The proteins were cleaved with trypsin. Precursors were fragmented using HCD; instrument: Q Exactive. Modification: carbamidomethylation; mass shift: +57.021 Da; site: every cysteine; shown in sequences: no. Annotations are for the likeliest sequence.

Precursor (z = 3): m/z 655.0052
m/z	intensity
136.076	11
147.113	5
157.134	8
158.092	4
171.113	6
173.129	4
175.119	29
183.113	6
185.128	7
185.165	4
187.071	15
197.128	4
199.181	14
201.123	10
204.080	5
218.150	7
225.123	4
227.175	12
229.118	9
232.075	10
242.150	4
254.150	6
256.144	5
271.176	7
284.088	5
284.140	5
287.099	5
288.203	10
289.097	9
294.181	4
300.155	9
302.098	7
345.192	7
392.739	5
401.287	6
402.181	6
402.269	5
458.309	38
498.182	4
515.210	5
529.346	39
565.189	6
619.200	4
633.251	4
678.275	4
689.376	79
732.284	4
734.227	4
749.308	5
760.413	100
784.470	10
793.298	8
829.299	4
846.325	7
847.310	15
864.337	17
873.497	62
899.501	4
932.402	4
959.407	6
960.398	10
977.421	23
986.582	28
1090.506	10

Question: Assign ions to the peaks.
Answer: 175.119 is y1 | 288.203 is y2 | 401.287 is y3 | 458.309 is y4 | 529.346 is y5 | 689.376 is y6 | 345.192 is y6++ | 760.413 is y7 | 873.497 is y8 | 986.582 is y9 | 229.118 is b2 | 515.210 is b5 | 678.275 is b6 | 793.298 is b7 | 864.337 is b8 | 977.421 is b9 | 1090.506 is b10 | 158.092 is y1-NH3 | 271.176 is y2-NH3 | 498.182 is b5-NH3 | 846.325 is b8-H2O | 847.310 is b8-NH3 | 959.407 is b9-H2O | 960.398 is b9-NH3 | 201.123 is a2 | 157.134 is int. AI-CO | 171.113 is int. GL | 185.128 is int. AI | 187.071 is int. DA | 199.181 is int. II-CO | 204.080 is int. AC-CO | 227.175 is int. II | 232.075 is int. AC | 242.150 is int. AGL | 287.099 is int. DGN | 289.097 is int. CAG | 300.155 is int. DAI | 402.181 is int. CAGL | 136.076 is imm. Y

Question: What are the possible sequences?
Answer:
* LDDGNYDAIILACAGLIR: 99%

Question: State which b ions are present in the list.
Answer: b2, b5, b6, b7, b8, b9 and b10.